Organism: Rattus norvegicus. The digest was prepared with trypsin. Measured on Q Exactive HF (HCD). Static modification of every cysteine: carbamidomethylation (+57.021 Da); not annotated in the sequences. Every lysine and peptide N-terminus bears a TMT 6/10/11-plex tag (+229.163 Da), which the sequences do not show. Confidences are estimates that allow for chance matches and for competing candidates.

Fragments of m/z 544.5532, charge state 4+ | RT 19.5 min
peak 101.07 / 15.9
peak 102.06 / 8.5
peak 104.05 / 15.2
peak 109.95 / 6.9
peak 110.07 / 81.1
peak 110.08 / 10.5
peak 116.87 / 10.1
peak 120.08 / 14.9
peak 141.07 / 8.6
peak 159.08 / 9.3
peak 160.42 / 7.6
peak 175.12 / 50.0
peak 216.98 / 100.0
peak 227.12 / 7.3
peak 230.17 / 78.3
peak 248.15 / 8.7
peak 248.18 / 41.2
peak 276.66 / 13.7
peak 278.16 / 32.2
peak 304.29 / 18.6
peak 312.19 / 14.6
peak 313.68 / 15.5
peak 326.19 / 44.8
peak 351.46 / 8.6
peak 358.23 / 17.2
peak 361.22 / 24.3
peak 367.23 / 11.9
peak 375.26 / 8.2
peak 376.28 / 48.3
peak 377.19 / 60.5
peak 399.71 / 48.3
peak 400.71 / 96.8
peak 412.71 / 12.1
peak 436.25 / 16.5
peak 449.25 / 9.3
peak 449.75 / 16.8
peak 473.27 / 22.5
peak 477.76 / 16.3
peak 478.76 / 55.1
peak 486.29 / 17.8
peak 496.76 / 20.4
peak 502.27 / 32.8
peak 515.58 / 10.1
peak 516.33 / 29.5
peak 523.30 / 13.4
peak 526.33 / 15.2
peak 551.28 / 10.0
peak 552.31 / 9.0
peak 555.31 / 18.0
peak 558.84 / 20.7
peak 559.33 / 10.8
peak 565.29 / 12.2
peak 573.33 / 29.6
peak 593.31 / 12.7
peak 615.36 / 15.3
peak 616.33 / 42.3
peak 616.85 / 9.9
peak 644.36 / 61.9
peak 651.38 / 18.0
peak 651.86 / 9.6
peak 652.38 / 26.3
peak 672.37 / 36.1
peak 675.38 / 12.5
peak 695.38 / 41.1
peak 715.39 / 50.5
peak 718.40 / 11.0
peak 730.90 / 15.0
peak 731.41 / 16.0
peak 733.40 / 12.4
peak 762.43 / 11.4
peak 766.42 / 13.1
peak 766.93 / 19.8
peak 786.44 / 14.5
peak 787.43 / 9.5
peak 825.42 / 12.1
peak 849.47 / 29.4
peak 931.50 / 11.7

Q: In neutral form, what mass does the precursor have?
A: Using (m/z − 1.00728) × 4, the mass is 2174.184 Da.

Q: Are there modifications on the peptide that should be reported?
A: No, there is none to report.

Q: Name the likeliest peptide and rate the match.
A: QQSAAASADSKPVDVSR - 99%

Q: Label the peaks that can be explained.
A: 175.12 = y1 | 361.22 = y3 | 672.37 = y6 | 558.84 = y8^2 | 651.86 = y10^2 | 695.38 = y11^2 | 730.90 = y12^2 | 766.42 = y13^2 | 358.23 = b1 | 486.29 = b2 | 573.33 = b3 | 644.36 = b4 | 715.39 = b5 | 786.44 = b6 | 555.31 = b3-18 | 101.07 = immonium Q | 230.17 = whole tag | 731.41 = y12^2+i | 766.93 = y13^2+i
Probably mixed in: AGEEHAPAHAQSFLAQQR/4 at m/z 545.03, with 502.27 = y4 | 615.36 = y5 | 762.43 = y6 | 849.47 = y7